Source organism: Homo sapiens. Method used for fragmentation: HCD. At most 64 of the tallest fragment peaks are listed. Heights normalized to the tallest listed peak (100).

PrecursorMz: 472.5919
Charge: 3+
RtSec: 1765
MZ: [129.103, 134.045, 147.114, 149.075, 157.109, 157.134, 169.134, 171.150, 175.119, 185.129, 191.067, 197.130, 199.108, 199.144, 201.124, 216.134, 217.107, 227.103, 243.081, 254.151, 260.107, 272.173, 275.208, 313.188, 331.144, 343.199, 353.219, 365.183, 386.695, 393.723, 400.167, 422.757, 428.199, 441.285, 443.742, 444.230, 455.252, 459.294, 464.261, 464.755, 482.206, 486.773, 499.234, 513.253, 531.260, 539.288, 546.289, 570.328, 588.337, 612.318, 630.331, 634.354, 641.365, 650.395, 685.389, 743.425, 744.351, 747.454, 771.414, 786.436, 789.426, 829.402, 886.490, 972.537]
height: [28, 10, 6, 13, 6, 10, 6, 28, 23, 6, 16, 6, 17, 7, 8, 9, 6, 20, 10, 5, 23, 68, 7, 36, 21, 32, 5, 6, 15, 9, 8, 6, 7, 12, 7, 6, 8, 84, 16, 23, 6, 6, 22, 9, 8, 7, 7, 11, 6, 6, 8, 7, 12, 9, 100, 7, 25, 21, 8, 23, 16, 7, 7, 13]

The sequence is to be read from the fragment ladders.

Precursor at m/z 472.5919 and 3+, hence neutral mass 1414.754 Da.

y series read C-terminus first; origin at water plus a proton (19.018):
y1 147.114: +128.096 = K
y2 275.208: +128.094 = K
y4 459.294: +184.086 = possibly P + S
y5 588.337: +129.043 = E
y6 685.389: +97.052 = P
y7 786.436: +101.047 = T
y9 972.537: +186.101 = possibly S + V
Intact peptide (MH+) less the final y ion: 443.22 = an open gap

b ladder as read from the N-terminus, with a proton (1.007) as the base:
b2 260.107: +259.100 = possibly C(+57.02) + V, or M + Q
b3 331.144: +71.037 = A
b4 444.230: +113.086 = L/I
b5 531.260: +87.030 = S
b6 630.331: +99.071 = V

Reading, N- to C-terminus: [gap 259.100]ALSVTPE[gap 184.086]KK (unresolved stretches are given as masses). Read L as L or I.

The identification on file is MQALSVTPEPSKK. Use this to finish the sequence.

259.100: MQ, 259.099 by calculation
184.086: PS, 184.085 by calculation
Total: 1414.749 Da calculated, 1414.754 Da from the precursor.

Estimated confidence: confident, 99%
Identified fragments: 147.114 [y1] | 275.208 [y2] | 459.294 [y4] | 588.337 [y5] | 685.389 [y6] | 343.199 [y6++] | 786.436 [y7] | 393.723 [y7++] | 972.537 [y9] | 486.773 [y9++] | 260.107 [b2] | 331.144 [b3] | 444.230 [b4] | 531.260 [b5] | 630.331 [b6] | 129.103 [y1-H2O] | 441.285 [y4-H2O] | 570.328 [y5-H2O] | 634.354 [y12-NH3++] | 243.081 [b2-NH3] | 513.253 [b5-H2O] | 612.318 [b6-H2O] | 157.134 [internal AL-CO] | 185.129 [internal AL] | 199.108 [internal TP] | 201.124 [internal LS] | 216.134 [internal SK] | 227.103 [internal PE] | 313.188 [internal QAL] | 539.288 [internal PEPSK]